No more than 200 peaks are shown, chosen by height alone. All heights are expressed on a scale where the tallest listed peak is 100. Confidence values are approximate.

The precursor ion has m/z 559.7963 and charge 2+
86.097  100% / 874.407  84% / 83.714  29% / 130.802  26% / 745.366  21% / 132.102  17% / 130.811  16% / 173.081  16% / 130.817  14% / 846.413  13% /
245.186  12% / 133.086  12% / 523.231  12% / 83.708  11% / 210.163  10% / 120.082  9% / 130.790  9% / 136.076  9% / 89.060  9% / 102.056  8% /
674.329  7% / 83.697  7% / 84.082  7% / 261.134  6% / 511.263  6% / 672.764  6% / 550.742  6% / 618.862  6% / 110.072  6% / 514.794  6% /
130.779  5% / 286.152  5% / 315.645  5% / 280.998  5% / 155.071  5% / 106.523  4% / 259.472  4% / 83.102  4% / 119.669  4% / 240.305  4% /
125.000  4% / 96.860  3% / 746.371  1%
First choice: ERPQYAEIL
Assignment confidence: 99%
Close rivals: none close
Molecular formula: C50H79N13O16; Theoretical neutral mass: 1117.5768 Da; Error: +1.1 ppm; Measured neutral mass: 1117.578 Da
Peak labels:
immonium L/I 86.097
a1 102.056
y1 132.102
immonium Y 136.076
y2 245.186
b2 286.152
b4 511.263
b5 674.329
b6 745.366
b6 isotope 746.371
a7 846.413
b7 874.407

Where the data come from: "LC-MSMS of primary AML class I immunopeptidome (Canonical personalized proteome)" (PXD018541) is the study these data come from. Sample organism: Homo sapiens. The workflow contained no protease digestion step. The mass spectrometer used for acquisition was Q Exactive HF.